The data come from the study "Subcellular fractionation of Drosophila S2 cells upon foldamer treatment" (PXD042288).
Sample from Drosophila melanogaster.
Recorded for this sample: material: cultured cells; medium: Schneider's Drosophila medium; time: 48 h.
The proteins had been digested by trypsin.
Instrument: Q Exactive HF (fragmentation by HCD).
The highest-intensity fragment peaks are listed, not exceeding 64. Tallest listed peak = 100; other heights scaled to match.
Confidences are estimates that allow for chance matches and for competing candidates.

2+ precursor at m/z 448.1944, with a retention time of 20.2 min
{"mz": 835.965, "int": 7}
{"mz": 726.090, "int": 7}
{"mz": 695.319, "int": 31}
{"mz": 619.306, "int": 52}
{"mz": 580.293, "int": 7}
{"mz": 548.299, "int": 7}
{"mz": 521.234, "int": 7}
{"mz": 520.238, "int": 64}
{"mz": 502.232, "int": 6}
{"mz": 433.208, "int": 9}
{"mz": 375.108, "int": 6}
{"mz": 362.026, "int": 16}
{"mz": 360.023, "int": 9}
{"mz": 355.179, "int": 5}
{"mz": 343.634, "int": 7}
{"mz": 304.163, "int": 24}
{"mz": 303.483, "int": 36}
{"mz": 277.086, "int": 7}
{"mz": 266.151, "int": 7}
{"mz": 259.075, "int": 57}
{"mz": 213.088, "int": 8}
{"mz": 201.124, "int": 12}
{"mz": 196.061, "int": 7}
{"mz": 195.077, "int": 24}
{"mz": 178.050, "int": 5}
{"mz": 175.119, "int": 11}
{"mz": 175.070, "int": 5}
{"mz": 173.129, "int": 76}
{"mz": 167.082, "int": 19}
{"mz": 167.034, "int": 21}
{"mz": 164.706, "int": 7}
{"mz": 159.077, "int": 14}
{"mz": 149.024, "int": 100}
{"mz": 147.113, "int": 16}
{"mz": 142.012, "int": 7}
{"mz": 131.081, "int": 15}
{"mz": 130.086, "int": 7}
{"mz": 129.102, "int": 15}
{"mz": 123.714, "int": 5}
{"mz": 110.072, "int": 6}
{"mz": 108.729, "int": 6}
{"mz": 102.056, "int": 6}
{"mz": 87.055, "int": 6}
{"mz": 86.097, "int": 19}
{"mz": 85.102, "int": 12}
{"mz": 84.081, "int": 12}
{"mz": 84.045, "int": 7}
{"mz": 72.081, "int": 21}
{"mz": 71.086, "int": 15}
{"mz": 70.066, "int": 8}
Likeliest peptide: EM[+15.9949]VSEER - secure
PTMs: oxidation on M2
Explained intensity: 31%
Bonds covered: 5 of 6
Protein's organism: Drosophila melanogaster
Observed mass: 894.374 Da
Peak annotations:
{"mz": 835.965, "int": 7} (unassigned)
{"mz": 726.090, "int": 7} (unassigned)
{"mz": 695.319, "int": 31} (unassigned)
{"mz": 619.306, "int": 52} (y5)
{"mz": 580.293, "int": 7} (unassigned)
{"mz": 548.299, "int": 7} (unassigned)
{"mz": 521.234, "int": 7} (unassigned)
{"mz": 520.238, "int": 64} (y4)
{"mz": 502.232, "int": 6} (y4-H2O)
{"mz": 433.208, "int": 9} (y3)
{"mz": 375.108, "int": 6} (unassigned)
{"mz": 362.026, "int": 16} (unassigned)
{"mz": 360.023, "int": 9} (unassigned)
{"mz": 355.179, "int": 5} (unassigned)
{"mz": 343.634, "int": 7} (unassigned)
{"mz": 304.163, "int": 24} (y2)
{"mz": 303.483, "int": 36} (unassigned)
{"mz": 277.086, "int": 7} (b2)
{"mz": 266.151, "int": 7} (unassigned)
{"mz": 259.075, "int": 57} (b2-H2O)
{"mz": 213.088, "int": 8} (b2-CH4SO)
{"mz": 201.124, "int": 12} (unassigned)
{"mz": 196.061, "int": 7} (unassigned)
{"mz": 195.077, "int": 24} (unassigned)
{"mz": 178.050, "int": 5} (unassigned)
{"mz": 175.119, "int": 11} (y1)
{"mz": 175.070, "int": 5} (unassigned)
{"mz": 173.129, "int": 76} (unassigned)
{"mz": 167.082, "int": 19} (unassigned)
{"mz": 167.034, "int": 21} (unassigned)
{"mz": 164.706, "int": 7} (unassigned)
{"mz": 159.077, "int": 14} (unassigned)
{"mz": 149.024, "int": 100} (unassigned)
{"mz": 147.113, "int": 16} (unassigned)
{"mz": 142.012, "int": 7} (unassigned)
{"mz": 131.081, "int": 15} (unassigned)
{"mz": 130.086, "int": 7} (unassigned)
{"mz": 129.102, "int": 15} (unassigned)
{"mz": 123.714, "int": 5} (unassigned)
{"mz": 110.072, "int": 6} (unassigned)
{"mz": 108.729, "int": 6} (unassigned)
{"mz": 102.056, "int": 6} (a1)
{"mz": 87.055, "int": 6} (unassigned)
{"mz": 86.097, "int": 19} (unassigned)
{"mz": 85.102, "int": 12} (unassigned)
{"mz": 84.081, "int": 12} (unassigned)
{"mz": 84.045, "int": 7} (imm E-H2O)
{"mz": 72.081, "int": 21} (imm V)
{"mz": 71.086, "int": 15} (unassigned)
{"mz": 70.066, "int": 8} (unassigned)